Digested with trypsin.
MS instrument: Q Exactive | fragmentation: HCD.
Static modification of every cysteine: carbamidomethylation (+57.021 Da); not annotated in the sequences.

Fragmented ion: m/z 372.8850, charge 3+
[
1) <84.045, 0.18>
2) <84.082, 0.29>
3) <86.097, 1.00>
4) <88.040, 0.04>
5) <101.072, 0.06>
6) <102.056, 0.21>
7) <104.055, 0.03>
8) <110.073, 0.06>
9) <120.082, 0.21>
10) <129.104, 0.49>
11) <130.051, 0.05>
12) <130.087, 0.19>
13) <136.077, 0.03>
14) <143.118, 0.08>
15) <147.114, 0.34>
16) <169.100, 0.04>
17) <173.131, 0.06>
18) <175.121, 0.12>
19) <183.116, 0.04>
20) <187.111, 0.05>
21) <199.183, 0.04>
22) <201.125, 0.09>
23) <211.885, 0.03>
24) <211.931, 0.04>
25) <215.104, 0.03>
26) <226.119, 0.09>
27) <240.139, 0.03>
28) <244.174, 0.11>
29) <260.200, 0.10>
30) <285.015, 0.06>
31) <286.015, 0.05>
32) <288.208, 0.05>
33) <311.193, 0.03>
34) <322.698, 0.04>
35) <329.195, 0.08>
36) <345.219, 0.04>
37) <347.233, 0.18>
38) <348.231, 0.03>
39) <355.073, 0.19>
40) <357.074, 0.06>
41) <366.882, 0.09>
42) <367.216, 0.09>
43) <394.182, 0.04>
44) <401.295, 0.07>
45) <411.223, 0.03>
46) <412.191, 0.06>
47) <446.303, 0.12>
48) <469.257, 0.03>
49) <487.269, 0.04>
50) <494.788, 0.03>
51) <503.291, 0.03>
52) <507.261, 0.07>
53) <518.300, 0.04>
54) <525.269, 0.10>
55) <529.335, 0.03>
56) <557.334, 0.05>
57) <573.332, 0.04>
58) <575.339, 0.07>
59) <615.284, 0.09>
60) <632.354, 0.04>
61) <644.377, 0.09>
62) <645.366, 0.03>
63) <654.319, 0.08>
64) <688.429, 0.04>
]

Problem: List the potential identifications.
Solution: QGDKLEVSLK
Match probability: 99%

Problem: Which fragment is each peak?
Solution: y1 = 147.114, y2 = 260.200, y3 = 347.233, y4 = 446.303, y5 = 575.339, y6 = 688.429, y9++ = 494.788, y1-H2O = 129.104, y1-NH3 = 130.087, y5-H2O = 557.334, b4-NH3 = 412.191, b5-NH3 = 525.269, b6-NH3 = 654.319, a1 = 101.072, prec-H2O+++ = 366.882, internal VS-H2O = 169.100, internal SL-CO = 173.131, internal SL-H2O = 183.116, internal VS = 187.111, internal SL = 201.125, immonium E-H2O = 84.045, immonium K-NH3 = 84.082, immonium L/I = 86.097, immonium D = 88.040, immonium E = 102.056, prec-H2O+++ iso1 = 367.216